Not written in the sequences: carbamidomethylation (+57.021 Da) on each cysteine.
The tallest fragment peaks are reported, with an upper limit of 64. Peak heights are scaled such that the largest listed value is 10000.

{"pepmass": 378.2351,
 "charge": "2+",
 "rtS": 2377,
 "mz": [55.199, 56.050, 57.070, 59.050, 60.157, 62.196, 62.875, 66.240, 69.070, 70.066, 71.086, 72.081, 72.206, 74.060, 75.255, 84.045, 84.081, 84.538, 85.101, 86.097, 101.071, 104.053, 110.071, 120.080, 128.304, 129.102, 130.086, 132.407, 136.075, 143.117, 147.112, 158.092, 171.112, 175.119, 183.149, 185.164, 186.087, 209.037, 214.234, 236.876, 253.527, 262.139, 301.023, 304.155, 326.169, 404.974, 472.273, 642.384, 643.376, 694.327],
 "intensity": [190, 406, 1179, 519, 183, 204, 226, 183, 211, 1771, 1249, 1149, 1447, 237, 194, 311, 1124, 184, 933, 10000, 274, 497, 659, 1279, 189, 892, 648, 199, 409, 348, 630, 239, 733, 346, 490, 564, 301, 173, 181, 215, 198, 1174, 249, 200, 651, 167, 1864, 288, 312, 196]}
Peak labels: y1 +K = 147.112, y2 +D = 262.139, y4 +PL = 472.273, y6 +GL = 642.384, b2 +LG = 171.112, y1-H2O = 129.102, y1-NH3 = 130.086, a2 = 143.117, PLD internal = 326.169, immonium P = 70.066, immonium K-NH3 = 84.081, immonium L/I = 86.097
Candidates, best first: {"LGLPLDK": "firm, 98%"}
Modified residues: none; Elemental formula: C35H62N8O10; Theoretical neutral mass: 754.4589 Da; Intensity explained: 55%; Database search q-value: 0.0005; Protein's organism: Nitrospira moscoviensis; Residues the ladder does not order: P4-L5

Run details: The origin of the sample is Nitrospira moscoviensis. Sample details: run type: fraction series; strain: M-1; genome: NZ_CP011801.1; material: cells; medium: NOB mineral salts medium with nitrite; setting: membrane bioreactor, steady state; extract: soluble protein fraction, high pH reversed-phase fractionated; fraction: high pH fraction 4. Enzymatic digestion was performed using trypsin. Tandem mass spectra were obtained on Q Exactive.